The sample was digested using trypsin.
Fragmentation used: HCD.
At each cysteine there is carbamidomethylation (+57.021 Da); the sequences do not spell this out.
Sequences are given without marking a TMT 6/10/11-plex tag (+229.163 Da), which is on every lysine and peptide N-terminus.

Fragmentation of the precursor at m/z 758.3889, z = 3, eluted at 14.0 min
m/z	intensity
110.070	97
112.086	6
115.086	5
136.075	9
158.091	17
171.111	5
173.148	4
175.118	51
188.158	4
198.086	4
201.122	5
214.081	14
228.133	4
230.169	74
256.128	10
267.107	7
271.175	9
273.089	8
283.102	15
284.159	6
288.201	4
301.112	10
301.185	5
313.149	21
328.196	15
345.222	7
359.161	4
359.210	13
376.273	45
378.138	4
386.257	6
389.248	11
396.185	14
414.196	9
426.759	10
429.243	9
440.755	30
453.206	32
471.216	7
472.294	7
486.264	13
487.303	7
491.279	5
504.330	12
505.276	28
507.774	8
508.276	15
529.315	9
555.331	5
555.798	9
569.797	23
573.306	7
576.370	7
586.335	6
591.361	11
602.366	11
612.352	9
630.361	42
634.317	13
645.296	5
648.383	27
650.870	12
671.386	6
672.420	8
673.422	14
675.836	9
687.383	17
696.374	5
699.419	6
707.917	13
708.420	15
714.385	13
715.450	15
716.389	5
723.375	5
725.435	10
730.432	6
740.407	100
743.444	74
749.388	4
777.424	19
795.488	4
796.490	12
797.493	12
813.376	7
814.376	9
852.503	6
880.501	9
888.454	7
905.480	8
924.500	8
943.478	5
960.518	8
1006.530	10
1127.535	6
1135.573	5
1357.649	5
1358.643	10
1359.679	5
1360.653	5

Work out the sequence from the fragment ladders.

With m/z 758.3889 and charge 3+, the precursor has a neutral mass of 2272.145 Da.

From the C-terminus, the y series, with water plus one proton (19.018) as its origin:
y1 376.273: +357.255 = K(+229.16)
y2 504.330: +128.057 = Q
y3 591.361: +87.031 = S
y4 648.383: +57.022 = G
y5 777.424: +129.041 = E
y6 905.480: +128.056 = Q
y7 1006.530: +101.050 = T
y8 1135.573: +129.043 = E
Spacing between the final y ion and MH+: 1137.58 = an unread stretch

b ladder (N-terminus first), start = proton (1.007):
b1 359.210: +358.203 = E with the terminal +229.16
b2 472.294: +113.084 = L/I
b3 529.315: +57.021 = G
b4 630.361: +101.046 = T
b5 743.444: +113.083 = L/I
b6 880.501: +137.057 = H

Between the cleavages of b 880.501 and y 1135.573, by the precursor mass: 258.09 = tentatively E + E

That gives ELGTLH[258.09 Da]ETQEGSQK; these steps do not settle the rest. Each L may be isoleucine.

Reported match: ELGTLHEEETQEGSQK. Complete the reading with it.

The gap of 258.09 is EE, calculated 258.085.
The peptide's calculated mass is 2272.159 Da.

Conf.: secure, 99%
Peak labels:
| m/z | ion |
|---|---|
| 110.070 | immonium H |
| 230.169 | tag ion |
| 359.210 | b1 |
| 376.273 | y1 |
| 440.755 | b6++ |
| 472.294 | b2 |
| 487.303 | y2-NH3 |
| 504.330 | y2 |
| 505.276 | b7++ |
| 529.315 | b3 |
| 569.797 | b8++ |
| 591.361 | y3 |
| 602.366 | a4 |
| 612.352 | b4-H2O |
| 630.361 | b4 |
| 634.317 | b9++ |
| 648.383 | y4 |
| 675.836 | b10-H2O++ |
| 715.450 | a5 |
| 725.435 | b5-H2O |
| 743.444 | b5 |
| 777.424 | y5 |
| 852.503 | a6 |
| 880.501 | b6 |
| 888.454 | y6-NH3 |
| 905.480 | y6 |
| 1006.530 | y7 |
| 1135.573 | y8 |